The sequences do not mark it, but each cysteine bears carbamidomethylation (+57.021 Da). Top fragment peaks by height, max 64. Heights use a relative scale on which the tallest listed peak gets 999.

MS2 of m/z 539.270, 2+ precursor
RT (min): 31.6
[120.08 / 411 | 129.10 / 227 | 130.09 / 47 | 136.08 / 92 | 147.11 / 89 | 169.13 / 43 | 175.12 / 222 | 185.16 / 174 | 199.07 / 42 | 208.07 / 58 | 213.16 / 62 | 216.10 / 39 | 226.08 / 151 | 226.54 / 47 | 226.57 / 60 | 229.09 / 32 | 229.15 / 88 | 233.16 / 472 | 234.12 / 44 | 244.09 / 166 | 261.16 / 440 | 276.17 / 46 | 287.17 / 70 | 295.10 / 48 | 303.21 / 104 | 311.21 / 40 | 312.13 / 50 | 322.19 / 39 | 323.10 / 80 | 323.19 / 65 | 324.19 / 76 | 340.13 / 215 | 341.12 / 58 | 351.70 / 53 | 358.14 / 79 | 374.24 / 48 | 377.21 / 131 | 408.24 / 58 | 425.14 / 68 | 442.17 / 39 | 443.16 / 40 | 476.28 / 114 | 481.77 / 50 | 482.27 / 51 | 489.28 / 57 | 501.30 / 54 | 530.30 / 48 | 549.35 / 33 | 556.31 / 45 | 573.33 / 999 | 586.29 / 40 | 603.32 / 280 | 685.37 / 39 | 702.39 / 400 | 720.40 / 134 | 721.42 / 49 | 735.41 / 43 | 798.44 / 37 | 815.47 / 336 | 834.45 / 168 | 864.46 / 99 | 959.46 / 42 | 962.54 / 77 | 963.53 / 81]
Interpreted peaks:
y(1) +R 175.12
y(2) +T 276.17
y(3) +T 377.21
y(4) +V 476.28
y(5) +P 573.33
y(5)^2 287.17
y(6) +F 720.40
y(7) +N 834.45
b(2) +EN 244.09
b(3) +N 358.14
y(5)-17 556.31
y(6)-18 702.39
y(6)-18^2 351.70
b(2)-18 226.08
b(3)-18 340.13
a(2) 216.10
int NN 229.09
imm. F 120.08
Leading candidate: ENNFPVTTR [very high]
Modified residues: none | Chemical formula: C46H72N14O16 | Calculated mass: 1076.5251 Da | Cleavages seen: 7 of 8 | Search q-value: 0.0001 | Protein match: CRISPR system Cms protein Csm5 (Ferpe_1550, H9UDM4) | Protein positions: 350-358 | Taxon: Fervidobacterium pennivorans | Order not fixed by the main ion series: E1-N2

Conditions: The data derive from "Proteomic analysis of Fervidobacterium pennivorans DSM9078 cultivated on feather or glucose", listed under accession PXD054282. Taxon: Fervidobacterium pennivorans DSM 9078. The sample: strain: DSM 9078; genome: CP003260. Proteins were digested with trypsin. The measurements were made on Orbitrap Exploris 480.